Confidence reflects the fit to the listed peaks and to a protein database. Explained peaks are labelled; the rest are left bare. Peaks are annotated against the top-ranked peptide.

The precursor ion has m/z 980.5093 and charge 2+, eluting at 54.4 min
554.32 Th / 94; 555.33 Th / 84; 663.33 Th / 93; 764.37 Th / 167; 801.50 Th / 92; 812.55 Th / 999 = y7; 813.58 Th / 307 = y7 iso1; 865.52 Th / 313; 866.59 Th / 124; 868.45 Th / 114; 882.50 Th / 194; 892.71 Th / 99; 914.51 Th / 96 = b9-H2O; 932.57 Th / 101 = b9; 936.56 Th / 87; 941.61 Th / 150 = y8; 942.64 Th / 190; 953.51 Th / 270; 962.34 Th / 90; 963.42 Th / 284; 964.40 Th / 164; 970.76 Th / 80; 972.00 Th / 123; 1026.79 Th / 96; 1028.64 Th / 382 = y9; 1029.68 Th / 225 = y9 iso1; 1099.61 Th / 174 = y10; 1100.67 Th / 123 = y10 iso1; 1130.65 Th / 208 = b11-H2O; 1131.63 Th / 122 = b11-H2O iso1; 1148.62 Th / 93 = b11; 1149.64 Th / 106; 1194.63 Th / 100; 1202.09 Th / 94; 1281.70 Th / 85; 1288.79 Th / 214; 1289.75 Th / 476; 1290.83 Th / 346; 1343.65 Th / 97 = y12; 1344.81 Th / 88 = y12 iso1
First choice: ITITSTDEASEPDQLVLK (prob. 90%)
PTMs: none
Bonds covered: 5 of 17
Precursor neutral mass: 1959.004 Da
Residues whose order the peaks leave open: I1-T6, D7-E8, P12-K18

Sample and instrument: Species of origin: Cutibacterium granulosum DSM 20700. Proteins were cut into peptides with trypsin. Peptides were fragmented with CID and the spectra were recorded on Orbitrap Fusion Lumos. Fragments were measured at unit resolution, so match them within 0.5 m/z.